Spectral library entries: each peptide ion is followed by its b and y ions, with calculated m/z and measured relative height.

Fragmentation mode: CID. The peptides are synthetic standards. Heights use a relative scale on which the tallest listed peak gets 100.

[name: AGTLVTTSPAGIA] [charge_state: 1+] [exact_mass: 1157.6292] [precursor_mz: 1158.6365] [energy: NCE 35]
428.2504 <9> y(5)
442.2660 <1> b(5)
515.2824 <12> y(6)
543.3137 <1> b(6)
616.3301 <5> y(7)
644.3614 <3> b(7)
717.3777 <14> y(8)
731.3934 <17> b(8)
816.4462 <5> y(9)
899.4833 <6> b(10)
929.5302 <1> y(10)
956.5048 <13> b(11)
1069.5887 <100> b(12)
1087.5994 <1> y(12)
$$$$

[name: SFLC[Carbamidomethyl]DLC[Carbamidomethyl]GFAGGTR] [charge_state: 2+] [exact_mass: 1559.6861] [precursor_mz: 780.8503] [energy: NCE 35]
235.1077 <6> b(2)
276.1666 <5> y(2)
333.1881 <9> y(3)
348.1918 <9> b(3)
390.2096 <59> y(4)
461.2467 <62> y(5)
469.7293 <2> y(9)²⁺
508.2224 <8> b(4)
527.2427 <2> y(10)²⁺
607.2581 <25> y(11)²⁺
608.3151 <21> y(6)
623.2494 <15> b(5)
663.8001 <89> y(12)²⁺
665.3365 <90> y(7)
736.3334 <34> b(6)
737.3343 <13> y(13)²⁺
825.3672 <100> y(8)
896.3641 <26> b(7)
938.4512 <35> y(9)
953.3856 <8> b(8)
1053.4781 <60> y(10)
1100.4540 <28> b(9)
1171.4911 <34> b(10)
1213.5089 <47> y(11)
1228.5126 <6> b(11)
1285.5341 <5> b(12)
1326.5929 <9> y(12)
1386.5817 <8> b(13)
$$$$

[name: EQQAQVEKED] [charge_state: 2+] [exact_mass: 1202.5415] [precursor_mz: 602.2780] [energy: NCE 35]
258.1085 <8> b(2)
263.0874 <8> y(2)
374.1796 <3> y(6)²⁺
386.1670 <3> b(3)
391.1823 <49> y(3)
471.2380 <13> b(8)²⁺
473.7274 <6> y(8)²⁺
520.2249 <65> y(4)
535.7593 <100> b(9)²⁺
537.7567 <28> y(9)²⁺
585.2627 <68> b(5)
619.2933 <59> y(5)
684.3311 <18> b(6)
747.3519 <18> y(6)
813.3737 <44> b(7)
818.3890 <32> y(7)
941.4687 <19> b(8)
946.4476 <12> y(8)
1074.5062 <1> y(9)
$$$$

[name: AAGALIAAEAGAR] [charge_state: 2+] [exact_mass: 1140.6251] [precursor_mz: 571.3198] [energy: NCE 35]
175.1190 <2> y(1)
200.1030 <4> b(3)
246.1561 <7> y(2)
271.1401 <11> b(4)
303.1775 <22> y(3)
374.2146 <31> y(4)
384.2242 <34> b(5)
436.2534 <2> y(9)²⁺
471.7720 <2> y(10)²⁺
497.3082 <67> b(6)
500.2827 <10> y(11)²⁺
503.2572 <34> y(5)
535.8013 <4> y(12)²⁺
639.3824 <24> b(8)
645.3315 <100> y(7)
758.4155 <70> y(8)
768.4250 <20> b(9)
839.4622 <23> b(10)
871.4996 <26> y(9)
896.4836 <10> b(11)
942.5367 <2> y(10)
967.5208 <5> b(12)
999.5582 <4> y(11)
$$$$

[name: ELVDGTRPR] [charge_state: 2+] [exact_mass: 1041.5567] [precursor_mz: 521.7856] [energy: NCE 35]
175.1190 <4> y(1)
243.1339 <4> b(2)
272.1717 <13> y(2)
293.6746 <100> y(5)²⁺
342.2024 <1> b(3)
351.1881 <5> y(6)²⁺
400.7223 <6> y(7)²⁺
428.2728 <1> y(3)
457.2293 <22> b(4)
586.3420 <17> y(5)
701.3689 <4> y(6)
771.3995 <5> b(7)
800.4373 <2> y(7)
868.4523 <2> b(8)
$$$$

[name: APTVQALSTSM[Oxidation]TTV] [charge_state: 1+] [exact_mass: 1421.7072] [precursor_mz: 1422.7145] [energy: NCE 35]
467.2170 <3> y(4)
497.2718 <16> b(5)
554.2490 <7> y(5)
568.3090 <13> b(6)
655.2967 <10> y(6)
681.3930 <82> b(7)
742.3287 <9> y(7)
768.4250 <46> b(8)
855.4128 <28> y(8)
869.4727 <33> b(9)
926.4500 <19> y(9)
956.5048 <18> b(10)
1054.5085 <30> y(10)
1103.5402 <66> b(11)
1153.5769 <22> y(11)
1204.5878 <100> b(12)
1305.6355 <76> b(13)
1351.6774 <4> y(13)
$$$$

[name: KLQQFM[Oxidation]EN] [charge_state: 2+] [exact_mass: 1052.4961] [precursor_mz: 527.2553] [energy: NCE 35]
242.1863 <28> b(2)
249.6554 <3> b(4)²⁺
262.1034 <17> y(2)
323.1896 <3> b(5)²⁺
370.2449 <89> b(3)
396.7073 <14> b(6)²⁺
409.1388 <64> y(3)
461.2286 <47> b(7)²⁺
498.3035 <100> b(4)
556.2072 <53> y(4)
645.3719 <89> b(5)
684.2657 <64> y(5)
792.4073 <100> b(6)
812.3243 <28> y(6)
921.4499 <61> b(7)
925.4084 <14> y(7)
$$$$

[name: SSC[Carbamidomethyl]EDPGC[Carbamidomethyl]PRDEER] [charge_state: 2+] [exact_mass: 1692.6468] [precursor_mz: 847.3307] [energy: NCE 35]
304.1616 <8> y(2)
433.2041 <6> y(3)
558.2485 <100> y(9)²⁺
579.1715 <1> b(5)
615.7620 <2> y(10)²⁺
803.8146 <2> y(13)²⁺
893.2764 <1> b(8)
1115.4899 <3> y(9)
1261.4572 <3> b(11)
1390.4998 <3> b(12)
1519.5424 <1> b(13)
$$$$

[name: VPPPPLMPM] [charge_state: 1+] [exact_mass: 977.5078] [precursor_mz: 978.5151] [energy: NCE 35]
588.2884 <3> y(5)
601.3708 <2> b(6)
685.3412 <9> y(6)
732.4113 <48> b(7)
782.3939 <100> y(7)
829.4641 <3> b(8)
879.4467 <24> y(8)
$$$$

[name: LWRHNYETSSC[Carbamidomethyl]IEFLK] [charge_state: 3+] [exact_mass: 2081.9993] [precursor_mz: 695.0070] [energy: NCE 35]
260.1969 <3> y(2)
297.1690 <3> b(4)²⁺
300.1707 <3> b(2)
325.1996 <1> y(5)²⁺
354.1904 <15> b(5)²⁺
405.2149 <8> y(6)²⁺
407.2653 <11> y(3)
435.7221 <34> b(6)²⁺
448.7310 <1> y(7)²⁺
456.2718 <9> b(3)
492.2469 <9> y(8)²⁺
500.2434 <100> b(7)²⁺
536.3079 <16> y(4)
542.7708 <7> y(9)²⁺
550.7672 <55> b(8)²⁺
593.3307 <21> b(4)
594.2833 <31> b(9)²⁺
607.2921 <3> y(10)²⁺
637.7993 <13> b(10)²⁺
649.3920 <18> y(5)
688.8237 <22> y(11)²⁺
707.3736 <9> b(5)
717.8146 <8> b(11)²⁺
745.8452 <4> y(12)²⁺
774.3566 <12> b(12)²⁺
809.4226 <23> y(6)
814.3747 <8> y(13)²⁺
838.8779 <25> b(13)²⁺
870.4370 <10> b(6)
892.4252 <28> y(14)²⁺
896.4546 <40> y(7)
912.4121 <39> b(14)²⁺
968.9542 <42> b(15)²⁺
983.4866 <51> y(8)
985.4649 <13> y(15)²⁺
999.4796 <17> b(7)
1084.5343 <58> y(9)
1100.5272 <4> b(8)
1187.5592 <3> b(9)
1213.5769 <26> y(10)
1376.6403 <7> y(11)
$$$$

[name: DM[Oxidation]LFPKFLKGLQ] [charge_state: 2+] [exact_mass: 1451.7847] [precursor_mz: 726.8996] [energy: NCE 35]
260.1605 <2> y(2)
263.0696 <21> b(2)
317.1819 <2> y(3)
376.1537 <40> b(3)
417.2658 <2> y(7)²⁺
445.2769 <8> y(4)
465.7922 <5> y(8)²⁺
523.2221 <15> b(4)
539.3264 <8> y(9)²⁺
558.3610 <5> y(5)
568.8123 <1> b(9)²⁺
595.8684 <11> y(10)²⁺
597.3230 <6> b(10)²⁺
620.2748 <2> b(5)
653.8651 <21> b(11)²⁺
669.3861 <40> y(11)²⁺
705.4294 <11> y(6)
833.5244 <3> y(7)
895.4382 <7> b(7)
930.5771 <100> y(8)
1008.5223 <9> b(8)
1077.6455 <16> y(9)
1136.6173 <13> b(9)
1190.7296 <5> y(10)
1193.6387 <2> b(10)
1306.7228 <11> b(11)
$$$$

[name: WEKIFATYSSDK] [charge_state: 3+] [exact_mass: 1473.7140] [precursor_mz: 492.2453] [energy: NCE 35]
300.1372 <25> y(5)²⁺
316.1292 <12> b(2)
349.1718 <19> y(3)
350.6610 <38> y(6)²⁺
352.6920 <12> b(5)²⁺
386.1796 <6> y(7)²⁺
388.2105 <25> b(6)²⁺
436.2038 <100> y(4)
438.7343 <25> b(7)²⁺
459.7138 <19> y(8)²⁺
516.2559 <12> y(9)²⁺
520.2660 <12> b(8)²⁺
557.3082 <6> b(4)
563.7820 <6> b(9)²⁺
580.3033 <56> y(10)²⁺
599.2672 <94> y(5)
607.2980 <44> b(10)²⁺
644.8246 <56> y(11)²⁺
664.8115 <19> b(11)²⁺
700.3148 <56> y(6)
704.3766 <12> b(5)
771.3519 <19> y(7)
775.4138 <25> b(6)
876.4614 <19> b(7)
$$$$